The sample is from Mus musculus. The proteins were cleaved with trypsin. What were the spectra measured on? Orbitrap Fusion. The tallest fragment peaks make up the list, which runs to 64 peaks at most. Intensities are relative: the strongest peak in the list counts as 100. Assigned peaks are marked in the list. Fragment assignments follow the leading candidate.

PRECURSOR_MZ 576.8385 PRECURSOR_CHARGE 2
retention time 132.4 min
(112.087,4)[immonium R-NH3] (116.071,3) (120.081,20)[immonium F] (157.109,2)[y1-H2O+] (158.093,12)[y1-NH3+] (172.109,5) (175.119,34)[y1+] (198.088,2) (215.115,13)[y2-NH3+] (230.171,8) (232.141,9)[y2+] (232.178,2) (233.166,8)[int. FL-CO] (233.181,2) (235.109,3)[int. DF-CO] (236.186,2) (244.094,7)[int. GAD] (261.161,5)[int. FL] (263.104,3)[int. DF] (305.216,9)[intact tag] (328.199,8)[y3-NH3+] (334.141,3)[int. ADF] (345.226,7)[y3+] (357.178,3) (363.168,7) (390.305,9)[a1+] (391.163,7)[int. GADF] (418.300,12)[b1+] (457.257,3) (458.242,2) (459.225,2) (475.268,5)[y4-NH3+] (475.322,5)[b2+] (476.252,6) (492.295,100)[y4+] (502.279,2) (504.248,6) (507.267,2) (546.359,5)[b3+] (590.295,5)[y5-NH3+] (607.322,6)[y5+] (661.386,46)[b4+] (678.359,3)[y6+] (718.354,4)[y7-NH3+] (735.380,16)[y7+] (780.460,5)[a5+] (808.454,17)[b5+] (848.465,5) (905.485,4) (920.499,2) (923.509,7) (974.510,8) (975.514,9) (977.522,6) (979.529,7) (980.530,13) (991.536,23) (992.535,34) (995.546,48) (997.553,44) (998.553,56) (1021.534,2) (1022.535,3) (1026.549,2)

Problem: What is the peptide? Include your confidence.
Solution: [+304.2071]-IGADFLGR
Certainty: 99%

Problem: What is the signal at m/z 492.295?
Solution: m/z 492.295 is due to y4+, that is, the last 4 residues (FLGR), charge 1+.

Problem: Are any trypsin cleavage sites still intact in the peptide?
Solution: It has none.

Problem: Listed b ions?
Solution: b1, b2, b3, b4 and b5.

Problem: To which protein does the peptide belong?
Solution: Aspartate aminotransferase, cytoplasmic (Got1, P05201), residues 115 to 122.